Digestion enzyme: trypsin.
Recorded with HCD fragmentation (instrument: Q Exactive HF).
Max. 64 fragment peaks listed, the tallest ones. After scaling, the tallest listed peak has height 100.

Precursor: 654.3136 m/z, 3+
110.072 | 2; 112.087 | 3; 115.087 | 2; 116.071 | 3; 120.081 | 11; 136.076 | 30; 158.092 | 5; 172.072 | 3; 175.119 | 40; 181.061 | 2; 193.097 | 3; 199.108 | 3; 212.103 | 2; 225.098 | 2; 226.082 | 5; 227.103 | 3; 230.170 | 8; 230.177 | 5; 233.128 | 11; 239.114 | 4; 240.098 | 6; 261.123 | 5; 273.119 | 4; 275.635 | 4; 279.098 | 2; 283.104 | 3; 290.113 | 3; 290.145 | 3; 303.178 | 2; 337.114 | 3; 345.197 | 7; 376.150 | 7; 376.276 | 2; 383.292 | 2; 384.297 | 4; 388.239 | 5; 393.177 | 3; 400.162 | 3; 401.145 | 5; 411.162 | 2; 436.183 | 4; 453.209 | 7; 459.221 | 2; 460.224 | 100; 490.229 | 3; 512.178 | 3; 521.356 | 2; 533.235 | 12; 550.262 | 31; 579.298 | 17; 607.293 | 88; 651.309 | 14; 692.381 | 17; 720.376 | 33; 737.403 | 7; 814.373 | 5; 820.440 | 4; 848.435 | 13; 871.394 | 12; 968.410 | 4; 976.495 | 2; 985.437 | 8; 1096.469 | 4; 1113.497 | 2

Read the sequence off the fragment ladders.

With a charge of 3+, the precursor at m/z 654.3136 amounts to 1959.919 Da as a neutral molecule.

y series, read from the C-terminus, beginning at water plus a proton (19.018):
y1 175.119: +156.101 = R
y2 290.145: +115.026 = D
y3 453.209: +163.064 = Y
y4 550.262: +97.053 = P
y5 651.309: +101.047 = T
y6 814.373: +163.064 = Y
y7 871.394: +57.021 = G
y8 985.437: +114.043 = N
y9 1113.497: +128.060 = Q
What is left from the last y ion to MH+: 847.43 = an unassigned stretch

b ions in order from the N-terminus, measured from a proton (1.007):
b1 345.197: +344.190 = D with the terminal +229.16
b2 460.224: +115.027 = D
b3 607.293: +147.069 = F
b4 720.376: +113.083 = L/I
b5 848.435: +128.059 = Q
b6 976.495: +128.060 = Q

With a calculated mass of 1959.917 Da, [TMT6plex]-DDFLQQNGYTPYDR is the matched peptide. The ladders do not distinguish L from I.

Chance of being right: 99%
Fragment ions:
* 175.12 = y1 +R
* 290.15 = y2 +D
* 453.21 = y3 +Y
* 550.26 = y4 +P
* 275.64 = y4^2
* 651.31 = y5 +T
* 814.37 = y6 +Y
* 871.39 = y7 +G
* 985.44 = y8 +N
* 1113.50 = y9 +Q
* 345.20 = b1 +[TMT6plex]-D
* 460.22 = b2 +D
* 607.29 = b3 +F
* 720.38 = b4 +L
* 848.44 = b5 +Q
* 976.50 = b6 +Q
* 158.09 = y1-17
* 273.12 = y2-17
* 436.18 = y3-17
* 533.24 = y4-17
* 968.41 = y8-17
* 1096.47 = y9-17
* 579.30 = a3
* 692.38 = a4
* 820.44 = a5
* 172.07 = int NG
* 199.11 = int TP
* 233.13 = int PY-28
* 261.12 = int PY
* 279.10 = int YD
* 376.15 = int PYD
* 112.09 = Imm-R-17
* 120.08 = Imm-F
* 136.08 = Imm-Y
* 230.17 = cleaved tag